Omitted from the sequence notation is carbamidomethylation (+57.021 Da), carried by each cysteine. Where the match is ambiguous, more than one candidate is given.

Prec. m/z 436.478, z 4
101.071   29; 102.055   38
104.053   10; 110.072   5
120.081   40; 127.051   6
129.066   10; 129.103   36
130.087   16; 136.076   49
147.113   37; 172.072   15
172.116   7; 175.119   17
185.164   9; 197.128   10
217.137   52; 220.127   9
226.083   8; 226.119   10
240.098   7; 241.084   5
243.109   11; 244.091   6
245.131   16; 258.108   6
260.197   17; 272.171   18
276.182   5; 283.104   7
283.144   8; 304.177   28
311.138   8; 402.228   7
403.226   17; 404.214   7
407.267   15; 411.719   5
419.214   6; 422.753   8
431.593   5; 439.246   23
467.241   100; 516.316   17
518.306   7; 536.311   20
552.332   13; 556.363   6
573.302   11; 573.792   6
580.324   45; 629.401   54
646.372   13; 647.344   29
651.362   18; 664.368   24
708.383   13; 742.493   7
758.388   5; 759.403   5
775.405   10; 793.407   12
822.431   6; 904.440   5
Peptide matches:
1. RFYLAGNQEQEFLK [almost certain, 99%]
Modifications: none
Elemental formula: C80H119N21O23
Theoretical neutral mass: 1741.8788 Da
Cleavages seen: 12 of 13
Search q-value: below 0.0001
Observed mass: 1741.883 Da
Assigned peaks:
- y1+ +K, 147.113
- y2+ +L, 260.197
- y3+ +F, 407.267
- y4+ +E, 536.311
- y5+ +Q, 664.368
- y6+ +E, 793.407
- b2+ +RF, 304.177
- b3+ +Y, 467.241
- b4+ +L, 580.324
- b5+ +A, 651.362
- b6+ +G, 708.383
- b7+ +N, 822.431
- b7++, 411.719
- y1-H2O+, 129.103
- y1-NH3+, 130.087
- y5-NH3+, 647.344
- y6-H2O+, 775.405
- y7-NH3+, 904.440
- a2+, 276.182
- a3+, 439.246
- a4+, 552.332
- int AG, 129.066
- int GN, 172.072
- int QE-H2O, 240.098
- int NQ, 243.109
- int QE, 258.108
- int FY-CO, 283.144
- int FY, 311.138
- immonium Q, 101.071
- immonium E, 102.055
- immonium F, 120.081
- immonium Y, 136.076

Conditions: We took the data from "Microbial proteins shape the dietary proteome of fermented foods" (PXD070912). The sample: material: tempeh; extract: SDS lysate, S-Trap tryptic peptides. Digestion of the proteins employed trypsin. Measured on Orbitrap Exploris 480 (HCD).